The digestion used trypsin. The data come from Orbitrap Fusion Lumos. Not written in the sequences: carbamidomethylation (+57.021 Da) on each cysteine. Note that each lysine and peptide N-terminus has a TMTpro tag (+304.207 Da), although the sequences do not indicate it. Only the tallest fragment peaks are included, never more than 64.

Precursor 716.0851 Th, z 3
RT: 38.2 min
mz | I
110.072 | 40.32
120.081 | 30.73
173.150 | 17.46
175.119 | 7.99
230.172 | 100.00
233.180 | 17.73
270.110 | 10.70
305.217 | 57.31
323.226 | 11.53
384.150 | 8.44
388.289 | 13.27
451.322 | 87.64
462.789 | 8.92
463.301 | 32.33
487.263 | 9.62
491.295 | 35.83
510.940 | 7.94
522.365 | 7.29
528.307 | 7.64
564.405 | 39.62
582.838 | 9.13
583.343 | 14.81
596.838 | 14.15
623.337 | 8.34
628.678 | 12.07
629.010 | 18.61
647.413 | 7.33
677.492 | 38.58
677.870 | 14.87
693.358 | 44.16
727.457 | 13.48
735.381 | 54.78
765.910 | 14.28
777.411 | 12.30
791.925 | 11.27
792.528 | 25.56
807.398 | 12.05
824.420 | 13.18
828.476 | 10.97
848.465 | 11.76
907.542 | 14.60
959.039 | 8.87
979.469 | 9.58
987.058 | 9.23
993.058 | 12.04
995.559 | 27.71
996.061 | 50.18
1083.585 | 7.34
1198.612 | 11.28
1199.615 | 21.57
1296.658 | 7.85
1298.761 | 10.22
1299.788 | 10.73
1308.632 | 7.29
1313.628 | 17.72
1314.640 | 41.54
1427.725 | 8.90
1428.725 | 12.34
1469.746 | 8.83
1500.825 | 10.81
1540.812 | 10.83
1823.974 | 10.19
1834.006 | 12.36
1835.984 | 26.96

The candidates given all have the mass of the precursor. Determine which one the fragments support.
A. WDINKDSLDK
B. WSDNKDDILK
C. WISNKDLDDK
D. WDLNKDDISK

Option: B; peptide: WSDNKDDILK.

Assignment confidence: 0.99
Assignments:
  451.322 y1
  564.405 y2
  677.492 y3
  792.528 y4
  907.542 y5
  727.457 y7(2+)
  828.476 y9(2+)
  491.295 b1
  693.358 b3
  807.398 b4
  677.870 b6(2+)
  1469.746 b7
  735.381 b7(2+)
  791.925 b8(2+)
  848.465 b9(2+)
  463.301 a1
  777.411 internal DNKD
  305.217 tag ion